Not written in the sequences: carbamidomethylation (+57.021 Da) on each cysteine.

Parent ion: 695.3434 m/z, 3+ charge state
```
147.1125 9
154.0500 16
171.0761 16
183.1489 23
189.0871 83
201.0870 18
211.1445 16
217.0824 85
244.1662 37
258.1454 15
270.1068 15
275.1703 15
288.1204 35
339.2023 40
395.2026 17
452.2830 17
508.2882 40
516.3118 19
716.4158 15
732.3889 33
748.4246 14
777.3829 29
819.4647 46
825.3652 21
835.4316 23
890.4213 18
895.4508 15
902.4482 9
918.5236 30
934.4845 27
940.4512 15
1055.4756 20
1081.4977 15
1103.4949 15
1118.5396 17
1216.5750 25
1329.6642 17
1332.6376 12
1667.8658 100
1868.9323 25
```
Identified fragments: y1 147.1125, int(PL-CO) 183.1489, a2 189.0871, int(EA) 201.0870, int(PL) 211.1445, b2 217.0824, y2-NH3 258.1454, b3-H2O 270.1068, y2 275.1703, b3 288.1204, int(PLQ) 339.2023, int(PLQL) 452.2830, y4 516.3118, y6 732.3889, y13-NH3++ 777.3829, y7 895.4508, y16++ 934.4845, y9 1103.4949, b10 1118.5396, y10 1216.5750, y11 1329.6642, y14 1667.8658
Top hit: SEAEPLQLIDAYSELQQK + a sodium ion in place of a proton (+21.982 Da) (site open)
How sure: very likely
Precursor neutral mass: 2083.008 Da

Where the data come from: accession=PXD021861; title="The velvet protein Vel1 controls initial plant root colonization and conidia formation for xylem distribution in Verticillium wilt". Taxonomy: Verticillium dahliae JR2. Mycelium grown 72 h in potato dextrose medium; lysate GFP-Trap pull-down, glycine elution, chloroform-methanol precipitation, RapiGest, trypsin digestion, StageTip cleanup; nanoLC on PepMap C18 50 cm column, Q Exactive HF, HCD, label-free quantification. The proteins had been digested by trypsin. The measurements were made on Q Exactive HF. Fragments with a clear isotope pattern were recalculated as singly charged ions.